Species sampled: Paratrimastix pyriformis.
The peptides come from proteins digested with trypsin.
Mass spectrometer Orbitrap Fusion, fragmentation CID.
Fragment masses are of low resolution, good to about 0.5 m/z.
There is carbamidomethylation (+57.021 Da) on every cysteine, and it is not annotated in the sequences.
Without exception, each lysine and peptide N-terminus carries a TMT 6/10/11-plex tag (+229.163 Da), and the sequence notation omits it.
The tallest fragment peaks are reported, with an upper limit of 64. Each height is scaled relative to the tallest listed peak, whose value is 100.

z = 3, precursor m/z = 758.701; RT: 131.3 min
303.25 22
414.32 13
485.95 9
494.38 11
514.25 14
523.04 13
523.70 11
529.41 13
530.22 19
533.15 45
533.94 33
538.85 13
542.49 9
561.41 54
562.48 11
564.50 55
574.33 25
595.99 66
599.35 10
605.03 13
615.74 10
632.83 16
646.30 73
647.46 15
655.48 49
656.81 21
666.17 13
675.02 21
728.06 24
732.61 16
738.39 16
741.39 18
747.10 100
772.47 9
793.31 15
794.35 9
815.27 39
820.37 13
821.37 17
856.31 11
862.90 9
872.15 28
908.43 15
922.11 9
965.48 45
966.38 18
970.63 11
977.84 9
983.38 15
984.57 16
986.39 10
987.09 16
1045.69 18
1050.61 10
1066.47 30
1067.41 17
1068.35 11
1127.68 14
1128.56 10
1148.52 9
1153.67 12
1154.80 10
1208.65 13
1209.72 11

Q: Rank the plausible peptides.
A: LAFPNGDTYTGDFLDDQR
How sure: confident, 99%
Lower-ranked matches: none in contention

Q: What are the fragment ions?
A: {"303.25": "y2", "414.32": "b2", "533.15": "y4", "561.41": "b3", "562.48": "b3 iso1", "595.99": "b9-H2O++", "605.03": "b9++", "646.30": "y5", "647.46": "y5 iso1", "655.48": "b10++", "666.17": "y11++", "675.02": "b11-H2O++", "732.61": "b12-H2O++", "741.39": "b12++", "772.47": "b5", "793.31": "y6", "794.35": "y6 iso1", "815.27": "b13++", "908.43": "y7", "965.48": "y8", "1045.69": "b8", "1050.61": "b17++", "1066.47": "y9", "1067.41": "y9 iso1", "1208.65": "b9", "1209.72": "b9 iso1"}

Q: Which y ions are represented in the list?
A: y2, y4, y5, y6, y7, y8, y9 and y11.

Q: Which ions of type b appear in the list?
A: b2, b3, b5, b8, b9, b10, b12, b13 and b17.

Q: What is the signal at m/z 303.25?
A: That peak, m/z 303.25, is y2: the last 2 residues (QR), charge 1+.

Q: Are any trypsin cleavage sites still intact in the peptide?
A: No.